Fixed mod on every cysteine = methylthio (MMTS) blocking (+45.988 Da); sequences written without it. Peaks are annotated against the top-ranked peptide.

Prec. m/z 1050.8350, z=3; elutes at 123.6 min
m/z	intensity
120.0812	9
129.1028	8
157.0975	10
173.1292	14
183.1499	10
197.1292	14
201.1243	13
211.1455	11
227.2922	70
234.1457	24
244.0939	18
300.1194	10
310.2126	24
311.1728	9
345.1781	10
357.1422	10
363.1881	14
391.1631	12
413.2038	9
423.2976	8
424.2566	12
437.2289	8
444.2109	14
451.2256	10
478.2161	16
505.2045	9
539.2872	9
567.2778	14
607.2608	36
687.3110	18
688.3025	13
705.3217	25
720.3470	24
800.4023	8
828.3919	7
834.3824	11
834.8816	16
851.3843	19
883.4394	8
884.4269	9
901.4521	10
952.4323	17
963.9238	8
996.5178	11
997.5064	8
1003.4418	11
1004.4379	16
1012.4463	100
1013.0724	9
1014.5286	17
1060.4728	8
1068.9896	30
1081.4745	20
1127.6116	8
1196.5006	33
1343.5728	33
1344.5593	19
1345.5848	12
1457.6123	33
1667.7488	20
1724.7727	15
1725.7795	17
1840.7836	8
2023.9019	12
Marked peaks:
120.0812 → imm(F)
129.1028 → y1-H2O
173.1292 → a2
183.1499 → internal IP-CO
197.1292 → internal PV
201.1243 → b2
211.1455 → internal IP
234.1457 → y2
244.0939 → internal NE
300.1194 → internal PSN[Deamidated]
310.2126 → internal PVI
311.1728 → internal NPV
345.1781 → y3-H2O
357.1422 → internal PSN[Deamidated]G
363.1881 → y3
391.1631 → internal NEF
413.2038 → internal IPSN[Deamidated]
423.2976 → internal PVII
424.2566 → internal NPVI
444.2109 → b4
478.2161 → y4
505.2045 → internal NEFN
567.2778 → internal PSN[Deamidated]GPL
607.2608 → y5
687.3110 → b6-H2O
688.3025 → b6-NH3
705.3217 → b6
720.3470 → y6
834.3824 → y14^2
834.8816 → y14^2 13C
851.3843 → y7
883.4394 → b8-H2O
901.4521 → b8
952.4323 → y8
963.9238 → y17^2
996.5178 → b9-H2O
997.5064 → b9-NH3
1003.4418 → y18-H2O^2
1012.4463 → y18^2
1014.5286 → b9
1060.4728 → y19-NH3^2
1068.9896 → y19^2
1081.4745 → y9
1127.6116 → b10
1196.5006 → y10
1343.5728 → y11
1457.6123 → y12
1667.7488 → y14
1724.7727 → y15
1725.7795 → y15 13C
2023.9019 → y18
Sequence: TVNEFNPVIIPSN[Deamidated]GPLNFDETMIEDESK
Reliability: probable, 95%
Close rivals: -
PTMs: deamidation on N13 | Chemical formula: C138H212N32O50S | Monoisotopic mass: 3149.4751 Da | Explained intensity: 82% | Cleavages seen: 20 of 27

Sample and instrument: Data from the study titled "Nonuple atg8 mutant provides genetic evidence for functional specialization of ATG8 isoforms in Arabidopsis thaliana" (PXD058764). Organism of origin: Arabidopsis thaliana. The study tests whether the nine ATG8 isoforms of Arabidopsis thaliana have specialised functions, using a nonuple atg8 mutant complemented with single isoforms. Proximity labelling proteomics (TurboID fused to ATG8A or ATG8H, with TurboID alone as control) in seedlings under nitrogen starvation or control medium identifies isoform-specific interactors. Recorded for this sample: strain: Col-0; material: seedlings, 7-day-old; extract: streptavidin pull-down of biotinylated proteins, on-bead trypsin digest. Proteolysis: trypsin. Instrument: Orbitrap Exploris 480 (fragmentation by HCD).